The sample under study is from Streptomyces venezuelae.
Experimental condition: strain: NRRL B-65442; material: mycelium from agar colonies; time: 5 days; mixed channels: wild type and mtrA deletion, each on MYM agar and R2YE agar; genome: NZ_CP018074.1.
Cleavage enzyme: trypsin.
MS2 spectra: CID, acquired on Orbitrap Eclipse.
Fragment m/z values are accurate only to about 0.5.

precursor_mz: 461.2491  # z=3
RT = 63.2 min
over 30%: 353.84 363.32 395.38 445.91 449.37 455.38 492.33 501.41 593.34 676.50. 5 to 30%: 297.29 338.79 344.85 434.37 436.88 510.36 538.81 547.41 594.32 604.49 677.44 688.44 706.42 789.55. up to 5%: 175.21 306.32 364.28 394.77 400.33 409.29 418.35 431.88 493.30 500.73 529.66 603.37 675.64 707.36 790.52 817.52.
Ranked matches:
1. [+304.2071]-ELELTEGMR	secure
Elemental formula: C52[13C]7H101N13[15N]2O20S | Explained intensity: 93% | Bond coverage: 8 of 8 | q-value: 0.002 | Protein: Chaperonin GroEL (groL, A0A5P2AT64) | Residues whose order the peaks leave open: none
Fragment ions: y1 175.21; y5^2 297.29; y2 306.32; b3^2 338.79; y6-18^2 344.85; y6^2 353.84; y3 363.32; y3 M+1 364.28; b4^2 395.38; y7-18^2 409.29; y7^2 418.35; b1 434.37; b5-18^2 436.88; b5^2 445.91; parent-18^3 455.38; y4 492.33; y4 M+1 493.30; b6-18^2 501.41; b6^2 510.36; b7^2 538.81; b2 547.41; y5 593.34; y5 M+1 594.32; b8^2 604.49; b3 676.50; b3 M+1 677.44; y6-18 688.44; y6 706.42; y6 M+1 707.36; b4 789.55; b4 M+1 790.52; y7-18 817.52